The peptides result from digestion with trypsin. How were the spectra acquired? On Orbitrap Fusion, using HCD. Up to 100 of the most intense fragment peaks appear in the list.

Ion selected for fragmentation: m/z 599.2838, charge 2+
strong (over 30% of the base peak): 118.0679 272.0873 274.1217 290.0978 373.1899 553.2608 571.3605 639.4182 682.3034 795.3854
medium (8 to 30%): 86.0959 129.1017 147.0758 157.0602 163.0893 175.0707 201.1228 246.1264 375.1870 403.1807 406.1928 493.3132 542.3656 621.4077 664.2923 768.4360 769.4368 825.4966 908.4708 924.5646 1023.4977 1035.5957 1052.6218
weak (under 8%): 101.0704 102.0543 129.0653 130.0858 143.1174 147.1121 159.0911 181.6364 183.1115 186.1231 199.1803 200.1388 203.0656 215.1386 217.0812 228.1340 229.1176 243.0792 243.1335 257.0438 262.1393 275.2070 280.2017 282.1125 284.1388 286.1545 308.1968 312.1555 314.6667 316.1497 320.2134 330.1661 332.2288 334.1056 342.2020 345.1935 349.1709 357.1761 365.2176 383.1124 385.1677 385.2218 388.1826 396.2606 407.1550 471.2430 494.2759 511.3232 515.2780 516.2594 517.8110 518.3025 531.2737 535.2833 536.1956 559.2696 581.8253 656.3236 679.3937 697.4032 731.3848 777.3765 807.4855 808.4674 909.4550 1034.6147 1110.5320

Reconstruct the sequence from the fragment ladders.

The neutral mass is 1196.553 Da for the 2+ precursor at m/z 599.2838.

The y ladder begins at 19.018 (water plus a proton) and is read from the C-terminus:
y1 147.1121: +128.0943 = K
y2 262.1393: +115.0272 = D
y3 349.1709: +87.0316 = S
y4 406.1928: +57.0219 = G
y5 553.2608: +147.0680 = F
y6 682.3034: +129.0426 = E
y7 795.3854: +113.0820 = L/I
y8 908.4708: +113.0854 = L/I
y9 1023.4977: +115.0269 = D
y10 1110.5320: +87.0343 = S
Delta (MH+ - last y): 87.03 = S

Reading from the N-terminal end, the b series starts at a proton (1.007):
b2 175.0707: +174.0634 = maybe A + C, or S + S; order not shown
b3 290.0978: +115.0271 = D
b4 403.1807: +113.0829 = L/I

The match is the peptide SSDIIEFGSDK. Its calculated mass is 1196.556 Da. Caveat: nothing in these steps tells L from I.

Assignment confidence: secure
Fragment assignments: y(1) at 147.11, y(2) at 262.14, y(3) at 349.17, y(4) at 406.19, y(5) at 553.26, y(6) at 682.30, y(7) at 795.39, y(8) at 908.47, y(9) at 1023.50, y(10) at 1110.53, b(2) at 175.07, b(3) at 290.10, b(4) at 403.18, y(1)-H2O at 129.10, y(1)-NH3 at 130.09, y(4)-H2O at 388.18, y(6)-H2O at 664.29, y(7)-H2O at 777.38, b(2)-H2O at 157.06, b(3)-H2O at 272.09, b(4)-H2O at 385.17, a(2) at 147.08, a(4) at 375.19, int(SDI) at 316.15, int(DII) at 342.20, int(FGSD) at 407.16, int(DIIE) at 471.24, Imm-L/I at 86.10, Imm-E at 102.05